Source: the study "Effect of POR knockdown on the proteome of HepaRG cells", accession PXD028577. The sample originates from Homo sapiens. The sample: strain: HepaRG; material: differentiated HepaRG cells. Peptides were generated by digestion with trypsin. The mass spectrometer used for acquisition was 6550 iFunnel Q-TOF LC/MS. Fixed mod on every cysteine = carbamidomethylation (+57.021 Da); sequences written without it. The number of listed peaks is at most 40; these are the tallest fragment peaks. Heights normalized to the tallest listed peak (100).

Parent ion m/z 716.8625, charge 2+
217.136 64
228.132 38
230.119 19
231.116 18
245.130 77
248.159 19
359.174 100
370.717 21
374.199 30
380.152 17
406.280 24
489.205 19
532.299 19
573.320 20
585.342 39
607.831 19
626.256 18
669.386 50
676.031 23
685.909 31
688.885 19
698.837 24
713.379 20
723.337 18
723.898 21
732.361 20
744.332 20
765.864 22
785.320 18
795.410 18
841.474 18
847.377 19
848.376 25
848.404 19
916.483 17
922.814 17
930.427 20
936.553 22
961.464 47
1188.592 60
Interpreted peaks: y2 +TK (248.159); y5 +PDL (573.320); y7 +CD (848.376); y8 +I (961.464); y10 +NL (1188.592); b2 +IM (245.130); b3 +N (359.174); b5 +LI (585.342); a2 (217.136)
Candidates, best first:
* IMNLICDPDLTK: 99%
Calculated monoisotopic mass: 1431.7102 Da
Explained intensity: 40%
Cleavages seen: 6 of 11
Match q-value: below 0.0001
Observed mass: 1431.710 Da